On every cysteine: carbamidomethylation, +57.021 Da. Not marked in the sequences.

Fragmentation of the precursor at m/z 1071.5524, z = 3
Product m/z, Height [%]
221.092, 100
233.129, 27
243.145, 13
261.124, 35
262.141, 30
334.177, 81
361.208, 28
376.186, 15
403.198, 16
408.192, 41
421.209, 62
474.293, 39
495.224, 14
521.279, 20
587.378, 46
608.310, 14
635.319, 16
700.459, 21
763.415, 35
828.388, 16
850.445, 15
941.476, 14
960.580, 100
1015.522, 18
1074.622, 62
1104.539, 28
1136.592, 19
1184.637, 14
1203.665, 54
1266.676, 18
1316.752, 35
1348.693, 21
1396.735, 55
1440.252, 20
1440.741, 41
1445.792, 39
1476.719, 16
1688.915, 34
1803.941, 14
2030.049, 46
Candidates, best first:
1. GYLSPYFINKPEN(deam)GSVELENPYILLVDK [very high]
Modified residues: deamidation on N13; Organism: Photorhabdus laumondii; Order taken from the database: G1-Y2, P5-Y6, N9-K10, P11-E12, G14-V16, P21-Y22, D27-K28
Labelled peaks: 960.580 y8, 221.092 b2, 334.177 b3, 1074.622 y9, 421.209 b4, 1396.735 y24++, 1203.665 y10, 2030.049 y18, 587.378 y5, 408.192 int PYF, 1440.741 y25++ isotope, 474.293 y4, 1445.792 y12, 763.415 int PYFINK, 1316.752 y11, 261.124 int PY, 1688.915 y15, 262.141 y2, 361.208 y3, 233.129 int PY-CO, 700.459 y6, 1440.252 y25++, 521.279 int PYFI, 1136.592 y20++, 1015.522 y18++, 1266.676 y22++, 828.388 b7, 403.198 b4-H2O, 635.319 int PYFIN, 495.224 int SPYF, 1803.941 y16, 941.476 b8, 243.145 int NK

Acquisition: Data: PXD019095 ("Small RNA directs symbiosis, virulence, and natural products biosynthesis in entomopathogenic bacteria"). In terms of species, the sample is from Photorhabdus laumondii. The peptides come from proteins digested with trypsin. Run on Q Exactive.